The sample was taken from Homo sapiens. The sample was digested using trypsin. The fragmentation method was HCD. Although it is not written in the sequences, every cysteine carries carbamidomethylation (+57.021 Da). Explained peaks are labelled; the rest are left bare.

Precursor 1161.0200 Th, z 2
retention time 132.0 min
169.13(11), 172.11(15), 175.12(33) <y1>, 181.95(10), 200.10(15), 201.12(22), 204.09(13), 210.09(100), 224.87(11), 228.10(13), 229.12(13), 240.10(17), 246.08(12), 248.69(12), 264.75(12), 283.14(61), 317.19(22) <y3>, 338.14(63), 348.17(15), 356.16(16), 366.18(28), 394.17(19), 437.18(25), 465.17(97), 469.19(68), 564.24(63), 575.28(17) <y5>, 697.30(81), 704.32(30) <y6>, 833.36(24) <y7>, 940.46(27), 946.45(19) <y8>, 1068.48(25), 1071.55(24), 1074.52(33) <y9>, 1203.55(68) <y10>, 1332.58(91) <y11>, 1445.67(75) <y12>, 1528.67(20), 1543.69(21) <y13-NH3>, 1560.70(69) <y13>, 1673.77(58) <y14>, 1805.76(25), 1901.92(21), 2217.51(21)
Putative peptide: (ac)-MAQQM(ox)LDLEEQLEEEEAAR - 0.80; (ac)-M(ox)AQQMLDLEEQLEEEEAAR - 0.20
From protein: Myosin-11 (MYH11, P35749)
Residues: 948-966
Taxon: Homo sapiens
Measured neutral mass: 2320.025 Da